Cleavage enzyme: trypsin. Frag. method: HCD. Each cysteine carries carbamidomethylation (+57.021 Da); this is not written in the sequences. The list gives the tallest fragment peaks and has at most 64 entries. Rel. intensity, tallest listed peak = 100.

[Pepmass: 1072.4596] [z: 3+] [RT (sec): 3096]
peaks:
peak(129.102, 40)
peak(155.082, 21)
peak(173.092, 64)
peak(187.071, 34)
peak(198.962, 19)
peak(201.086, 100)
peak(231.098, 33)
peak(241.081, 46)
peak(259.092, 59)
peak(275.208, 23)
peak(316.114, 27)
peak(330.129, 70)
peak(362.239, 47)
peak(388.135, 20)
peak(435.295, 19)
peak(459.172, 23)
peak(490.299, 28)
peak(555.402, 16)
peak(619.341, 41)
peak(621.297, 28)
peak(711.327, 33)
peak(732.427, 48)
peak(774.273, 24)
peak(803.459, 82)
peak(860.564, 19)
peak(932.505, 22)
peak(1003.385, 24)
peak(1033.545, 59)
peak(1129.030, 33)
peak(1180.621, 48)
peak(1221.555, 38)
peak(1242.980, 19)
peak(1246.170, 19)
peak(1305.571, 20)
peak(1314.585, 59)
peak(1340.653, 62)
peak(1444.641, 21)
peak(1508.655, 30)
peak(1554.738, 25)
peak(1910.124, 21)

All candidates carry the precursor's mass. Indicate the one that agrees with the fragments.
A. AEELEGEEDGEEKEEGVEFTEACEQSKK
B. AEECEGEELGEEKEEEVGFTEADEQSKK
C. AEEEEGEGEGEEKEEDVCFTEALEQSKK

Candidate C.

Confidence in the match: 99%
Annotated peaks:
b2: 201.086
y7: 803.459
b3: 330.129
a2: 173.092
y11: 1340.653
y9: 1033.545
y23^2+: 1314.585
internal-EE: 259.092
y10: 1180.621
y6: 732.427
y3: 362.239
internal-EE-H2O: 241.081
y5: 619.341
y1-H2O: 129.102
y21^2+: 1221.555
internal-EG: 187.071
internal-TE: 231.098
y4: 490.299
internal-EEG: 316.114
y13: 1554.738
b7: 774.273
b4: 459.172
y2: 275.208
y8: 932.505
internal-EEE: 388.135
y23-H2O^2+: 1305.571